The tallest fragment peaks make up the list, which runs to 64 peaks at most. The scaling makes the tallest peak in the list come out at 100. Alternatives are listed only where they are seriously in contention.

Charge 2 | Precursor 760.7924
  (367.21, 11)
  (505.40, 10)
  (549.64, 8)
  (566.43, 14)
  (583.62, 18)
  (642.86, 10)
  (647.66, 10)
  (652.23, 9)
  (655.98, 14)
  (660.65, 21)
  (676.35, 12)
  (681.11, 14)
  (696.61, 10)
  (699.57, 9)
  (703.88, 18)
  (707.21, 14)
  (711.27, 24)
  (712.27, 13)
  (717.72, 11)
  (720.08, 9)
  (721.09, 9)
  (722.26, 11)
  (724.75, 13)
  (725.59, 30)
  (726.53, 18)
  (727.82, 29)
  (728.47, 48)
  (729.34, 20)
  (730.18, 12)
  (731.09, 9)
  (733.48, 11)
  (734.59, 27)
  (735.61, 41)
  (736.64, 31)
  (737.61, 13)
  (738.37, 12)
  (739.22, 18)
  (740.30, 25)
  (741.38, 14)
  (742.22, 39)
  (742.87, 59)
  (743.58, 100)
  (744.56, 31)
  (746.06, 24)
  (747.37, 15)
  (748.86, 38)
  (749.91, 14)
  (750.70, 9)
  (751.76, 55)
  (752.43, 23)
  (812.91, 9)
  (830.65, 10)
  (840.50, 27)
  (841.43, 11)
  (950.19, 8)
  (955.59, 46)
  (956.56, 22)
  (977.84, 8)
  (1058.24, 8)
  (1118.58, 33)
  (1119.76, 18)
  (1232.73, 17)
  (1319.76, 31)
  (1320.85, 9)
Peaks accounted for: 725.59 [y6]; 840.50 [y7]; 955.59 [y8]; 1118.58 [y9]; 1232.73 [y10]; 1319.76 [y11]; 660.65 [y11^2]; 566.43 [b5]; 751.76 [parent-H2O^2]; 726.53 [y6 isotope]; 841.43 [y7 isotope]; 956.56 [y8 isotope]; 1119.76 [y9 isotope]; 1320.85 [y11 isotope]
Best match: NSSNYDDNEDGYK, probability 99%
Modified residues: none | Molecular formula: C61H85N17O29 | Precursor mass error: +0.2 ppm | Protein match: Uncharacterized protein (SELMODRAFT_444666, D8SBY8) | Protein positions: 36-48 | Protein's organism: Selaginella moellendorffii

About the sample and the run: The analysed material came from Selaginella moellendorffii. Experimental condition: run type: fraction series; material: green tissue; extract: native protein extract, size exclusion chromatography; fraction: SEC fraction 04. The sample was digested using trypsin. Mass spectrometer: Orbitrap Fusion Lumos. The fragment scans are low resolution (about ±0.5 m/z).